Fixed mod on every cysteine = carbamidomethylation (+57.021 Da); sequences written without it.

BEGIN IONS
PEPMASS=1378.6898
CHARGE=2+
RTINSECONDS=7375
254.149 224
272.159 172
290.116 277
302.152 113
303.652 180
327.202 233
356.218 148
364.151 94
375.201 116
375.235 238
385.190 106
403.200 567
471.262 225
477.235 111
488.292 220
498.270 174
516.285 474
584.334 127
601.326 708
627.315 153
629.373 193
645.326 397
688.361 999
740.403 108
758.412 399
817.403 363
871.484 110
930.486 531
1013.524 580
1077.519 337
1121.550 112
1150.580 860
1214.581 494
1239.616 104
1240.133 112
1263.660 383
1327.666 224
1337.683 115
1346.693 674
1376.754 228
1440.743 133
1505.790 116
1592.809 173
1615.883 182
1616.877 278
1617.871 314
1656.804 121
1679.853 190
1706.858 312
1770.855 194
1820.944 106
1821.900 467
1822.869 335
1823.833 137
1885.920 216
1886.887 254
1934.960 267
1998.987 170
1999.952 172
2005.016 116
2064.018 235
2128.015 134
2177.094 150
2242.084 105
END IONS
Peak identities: y3 +SLR (375.235) | y5 +PE (601.326) | y6 +S (688.361) | y7 +E (817.403) | y8 +L (930.486) | y9 +M(+15.99) (1077.519) | y10 +H (1214.581) | y11 +L (1327.666) | y12 +L (1440.743) | y14 +SE (1656.804) | y15 +N (1770.855) | y16 +D (1885.920) | y17 +I (1998.987) | y18 +E (2128.015) | b3 +ITG (272.159) | b4 +M (403.200) | b5 +L (516.285) | b6 +L (629.373) | b7 +E (758.412) | b8 +I (871.484) | b15 (1679.853) | y9-CH4SO (1013.524) | y10-CH4SO (1150.580) | y11-CH4SO (1263.660) | y12-CH4SO (1376.754) | y13-CH4SO (1505.790) | y15-CH4SO (1706.858) | y16-CH4SO (1821.900) | y18-CH4SO (2064.018) | y19-CH4SO (2177.094) | b3-H2O (254.149) | b4-H2O (385.190) | b5-H2O (498.270) | b7-H2O (740.403) | b18-CH4SO (2005.016) | a5 (488.292) | prec-CH4SO^2+ (1346.693) | int. TGM (290.116) | int. GML (302.152) | int. LLE (356.218)
Leading candidate: ITGMLLEIDNSELLHM(+15.99)LESPESLR
Reliability: very strong
Chemical formula: C118H198N30O41S2
Cleavages seen: 17 of 23
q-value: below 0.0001
Measured neutral mass: 2755.365 Da

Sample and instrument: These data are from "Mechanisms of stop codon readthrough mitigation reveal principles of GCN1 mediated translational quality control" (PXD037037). Organisms in this study: Caenorhabditis elegans and Homo sapiens. Enzyme used for proteolysis: trypsin. Mass spectrometer: Q Exactive HF. Fragmentation method: HCD.